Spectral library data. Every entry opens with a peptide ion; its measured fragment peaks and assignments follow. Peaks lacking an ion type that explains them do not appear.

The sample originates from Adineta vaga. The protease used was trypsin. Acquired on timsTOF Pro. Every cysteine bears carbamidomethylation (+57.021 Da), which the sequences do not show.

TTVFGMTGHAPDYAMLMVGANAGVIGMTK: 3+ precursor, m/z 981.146
284.157 7 b3-H2O
436.224 6 y4
549.304 25 y5
689.810 7 b13++
705.399 42 y7
720.342 4 b7-H2O
776.435 10 y8
781.848 6 b15-H2O++
890.477 18 y9
961.511 36 y10
1003.462 6 b10
1018.537 93 y11
1117.603 40 y12
1215.537 4 b12
1248.638 23 y13
1421.647 17 a14
1449.651 100 b14
1580.693 4 b15
1675.762 14 b16-H2O
1693.777 13 b16
2237.015 14 b22
Assignment confidence: confident, 99%

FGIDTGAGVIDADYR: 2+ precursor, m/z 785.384
338.182 43 y2
433.209 36 b4
453.214 14 y3
524.249 22 y4
534.257 16 b5
563.287 9 a6
591.280 9 b6
634.319 10 a7
639.275 40 y5
644.310 18 b7-H2O
662.312 17 b7
674.329 12 y13-H2O++
719.340 12 b8
752.358 97 y6
790.408 9 a9
818.404 13 b9
851.423 30 y7
908.448 96 y8
931.491 6 b10
979.485 41 y9
1036.506 100 y10
1137.555 66 y11
1232.577 8 b13
1252.582 61 y12
1365.674 6 y13
1422.695 7 y14
1569.762 90 precursor
Assignment confidence: confident, 99%

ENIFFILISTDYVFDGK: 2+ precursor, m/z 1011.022
244.095 14 b2
357.178 41 b3
408.226 10 IFF internal
466.231 24 y4
486.234 18 b4-H2O
504.246 31 b4
565.298 11 y5
623.320 11 a5
633.303 8 b5-H2O
651.314 39 b5
728.357 9 y6
736.400 10 a6
746.386 12 b6-H2O
764.400 64 b6
843.392 21 y7
849.482 13 a7
877.488 73 b7
944.437 26 y8
990.566 43 b8
1013.457 8 y9-H2O
1031.469 100 y9
1144.550 64 y10
1257.637 42 y11
1517.784 12 y13
Assignment confidence: confident, 99%